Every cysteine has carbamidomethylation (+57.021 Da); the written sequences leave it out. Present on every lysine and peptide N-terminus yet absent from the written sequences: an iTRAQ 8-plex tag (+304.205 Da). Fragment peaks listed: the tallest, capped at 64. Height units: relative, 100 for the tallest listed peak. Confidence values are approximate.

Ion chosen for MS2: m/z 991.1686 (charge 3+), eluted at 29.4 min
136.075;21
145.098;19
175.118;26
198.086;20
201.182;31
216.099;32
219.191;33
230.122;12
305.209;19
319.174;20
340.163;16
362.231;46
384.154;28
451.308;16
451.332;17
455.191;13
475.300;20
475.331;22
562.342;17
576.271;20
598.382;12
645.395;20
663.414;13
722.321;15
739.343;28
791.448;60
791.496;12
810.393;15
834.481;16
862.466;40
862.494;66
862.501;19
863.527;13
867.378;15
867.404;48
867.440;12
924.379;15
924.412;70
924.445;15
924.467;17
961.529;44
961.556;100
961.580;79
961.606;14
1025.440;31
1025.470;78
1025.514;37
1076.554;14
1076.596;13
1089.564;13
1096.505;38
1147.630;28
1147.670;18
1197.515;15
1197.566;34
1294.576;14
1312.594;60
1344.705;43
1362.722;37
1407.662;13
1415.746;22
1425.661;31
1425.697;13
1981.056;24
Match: GISTQAVN[Deamidated]ANTAILDTATGGAYQESGR
Confidence: confident
Other candidates: nothing close
Molecular formula: C117[13C]7H203N36[15N]O47
Calculated mass: 2970.4837 Da
Error: +0.1 ppm
Cleavages seen: 19 of 26
Protein: Alpha-galactosidase (Ahy_B10g101837, A0A444X0K5)
Position in protein: 138-164
Species: Arachis hypogaea
Measured neutral mass: 2970.484 Da
Order not shown by the fragments: I2-S3, T4-Q5, N10-T11, A12-I13, G20-A21, Q23-E24, S25-G26
Labelled peaks:
* 136.075 = immonium Y
* 175.118 = y1
* 216.099 = y4-NH3++
* 319.174 = y3
* 362.231 = b1
* 562.342 = b3
* 576.271 = y5
* 645.395 = b4-H2O
* 722.321 = y6-NH3
* 739.343 = y6
* 791.448 = b5
* 862.494 = b6
* 867.404 = y8
* 924.412 = y9
* 961.556 = b7
* 1025.470 = y10
* 1076.596 = b8
* 1096.505 = y11
* 1147.630 = b9
* 1197.566 = y12
* 1294.576 = y13-H2O
* 1312.594 = y13
* 1344.705 = b11-H2O
* 1362.722 = b11
* 1407.662 = y14-H2O
* 1415.746 = b12-H2O
* 1425.661 = y14

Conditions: Sample organism: Arachis hypogaea. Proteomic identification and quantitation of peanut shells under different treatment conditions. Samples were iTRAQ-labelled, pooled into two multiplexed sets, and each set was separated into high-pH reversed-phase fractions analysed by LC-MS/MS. The sample: run type: fraction series; material: shell; extract: high-pH reversed-phase peptide fraction; itraq channels: mixed treatment conditions. The proteins were cleaved with trypsin. The measurements were made on TripleTOF 5600.